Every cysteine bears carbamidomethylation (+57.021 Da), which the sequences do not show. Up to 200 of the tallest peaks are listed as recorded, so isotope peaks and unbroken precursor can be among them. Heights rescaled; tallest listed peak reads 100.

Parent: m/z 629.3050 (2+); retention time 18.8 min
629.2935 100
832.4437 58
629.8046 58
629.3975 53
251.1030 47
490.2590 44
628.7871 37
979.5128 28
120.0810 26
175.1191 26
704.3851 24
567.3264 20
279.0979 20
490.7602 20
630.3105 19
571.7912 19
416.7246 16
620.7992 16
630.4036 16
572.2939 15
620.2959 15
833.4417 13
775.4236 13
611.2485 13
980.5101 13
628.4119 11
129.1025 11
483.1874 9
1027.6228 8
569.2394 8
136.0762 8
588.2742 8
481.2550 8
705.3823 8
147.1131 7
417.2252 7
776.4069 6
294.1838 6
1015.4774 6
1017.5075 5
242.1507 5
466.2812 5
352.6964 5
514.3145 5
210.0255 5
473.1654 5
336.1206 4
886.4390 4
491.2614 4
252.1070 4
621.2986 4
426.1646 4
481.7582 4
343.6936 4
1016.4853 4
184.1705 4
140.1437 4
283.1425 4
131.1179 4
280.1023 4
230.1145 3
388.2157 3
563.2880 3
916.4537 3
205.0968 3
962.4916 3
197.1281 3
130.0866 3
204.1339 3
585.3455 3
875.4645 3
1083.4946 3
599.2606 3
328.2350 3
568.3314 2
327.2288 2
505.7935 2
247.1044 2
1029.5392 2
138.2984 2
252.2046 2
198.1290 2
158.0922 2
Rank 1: DYFGAHTYKR (confidence 99%)
Mods: none | Formula: C58H80N16O16 | Precursor error: +1.3 ppm | Intensity explained: 53% | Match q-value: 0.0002 | Observed mass: 1256.595 Da
Labelled peaks: 120.0810: Imm-F, 136.0762: Imm-Y, 158.0922: y1-NH3, 175.1191: y1, 205.0968: int(FG), 251.1030: a2, 252.1070: a2 M+1, 279.0979: b2, 280.1023: b2 M+1, 343.6936: y5-H2O++, 352.6964: y5++, 388.2157: y6++, 416.7246: y7++, 417.2252: y7++ M+1, 426.1646: b3, 466.2812: y3, 481.2550: y8-H2O++, 481.7582: y8-H2O++ M+1, 483.1874: b4, 490.2590: y8++, 490.7602: y8++ M+1, 491.2614: y8++ M+2, 567.3264: y4, 568.3314: y4 M+1, 571.7912: y9++, 572.2939: y9++ M+1, 620.2959: parent-H2O++, 620.7992: parent-H2O++ M+1, 621.2986: parent-H2O++ M+2, 704.3851: y5, 705.3823: y5 M+1, 775.4236: y6, 832.4437: y7, 833.4417: y7 M+1, 962.4916: y8-NH3, 979.5128: y8, 980.5101: y8 M+1, 1083.4946: b9

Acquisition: Proteolysis was carried out with trypsin. Fragmentation by HCD; spectra measured on LTQ Orbitrap Elite.